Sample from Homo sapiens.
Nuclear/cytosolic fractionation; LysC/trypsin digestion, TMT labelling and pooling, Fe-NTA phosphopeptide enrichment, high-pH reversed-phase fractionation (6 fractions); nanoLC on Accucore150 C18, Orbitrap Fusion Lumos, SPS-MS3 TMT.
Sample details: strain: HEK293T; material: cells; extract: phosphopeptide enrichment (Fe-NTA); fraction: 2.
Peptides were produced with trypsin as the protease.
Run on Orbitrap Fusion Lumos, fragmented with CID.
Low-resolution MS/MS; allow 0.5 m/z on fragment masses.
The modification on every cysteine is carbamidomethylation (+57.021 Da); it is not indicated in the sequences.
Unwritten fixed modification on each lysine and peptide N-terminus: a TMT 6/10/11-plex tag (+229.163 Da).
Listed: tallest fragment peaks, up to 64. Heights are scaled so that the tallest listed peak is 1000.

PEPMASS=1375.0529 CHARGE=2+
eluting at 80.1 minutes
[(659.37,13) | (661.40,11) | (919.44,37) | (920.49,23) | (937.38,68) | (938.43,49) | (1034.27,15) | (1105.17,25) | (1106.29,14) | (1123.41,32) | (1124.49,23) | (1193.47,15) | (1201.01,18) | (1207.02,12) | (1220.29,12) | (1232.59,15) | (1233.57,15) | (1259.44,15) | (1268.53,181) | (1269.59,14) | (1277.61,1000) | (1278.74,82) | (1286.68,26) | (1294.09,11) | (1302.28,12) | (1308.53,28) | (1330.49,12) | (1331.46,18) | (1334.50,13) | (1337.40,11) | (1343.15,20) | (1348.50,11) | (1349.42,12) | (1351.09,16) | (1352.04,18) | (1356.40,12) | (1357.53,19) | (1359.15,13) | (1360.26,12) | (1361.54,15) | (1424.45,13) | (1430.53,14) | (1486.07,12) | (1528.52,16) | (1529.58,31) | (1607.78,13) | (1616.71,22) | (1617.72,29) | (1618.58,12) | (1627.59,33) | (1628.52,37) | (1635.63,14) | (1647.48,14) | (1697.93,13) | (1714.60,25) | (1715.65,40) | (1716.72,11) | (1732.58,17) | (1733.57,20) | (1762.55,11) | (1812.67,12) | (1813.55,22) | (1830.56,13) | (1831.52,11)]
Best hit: TAAGEYDSVS(ph)ES(ph)EDEEMLEIR, 85%
Chemical formula: C104[13C]4H172N25[15N]O51P2S
Calculated monoisotopic mass: 2748.0965 Da
Matched intensity: 19%
Protein: GTP-binding protein 4 (GTPBP4, Q9BZE4)
Position in protein: 461-481
Protein's organism: Homo sapiens
Precursor neutral mass: 2748.091 Da
Residues the ladder does not order: T1-D7, S8-V9, S10-E13, D14-R21
Peak labels:
m/z 937.38: b7
m/z 938.43: b7 isotope
m/z 1715.65: b13
m/z 1628.52: y13-H3PO4 isotope
m/z 1627.59: y13-H3PO4
m/z 1123.41: b9
m/z 1617.72: b13-H3PO4
m/z 1714.60: y14-H3PO4
m/z 1124.49: b9 isotope
m/z 1813.55: b14-NH3
m/z 1733.57: b14-H3PO4 isotope
m/z 1732.58: b14-H3PO4
m/z 1528.52: y12-H3PO4
m/z 1232.59: y10-H3PO4
m/z 1361.54: y11-H3PO4
m/z 1618.58: b13-H3PO4 isotope
m/z 1716.72: b13 isotope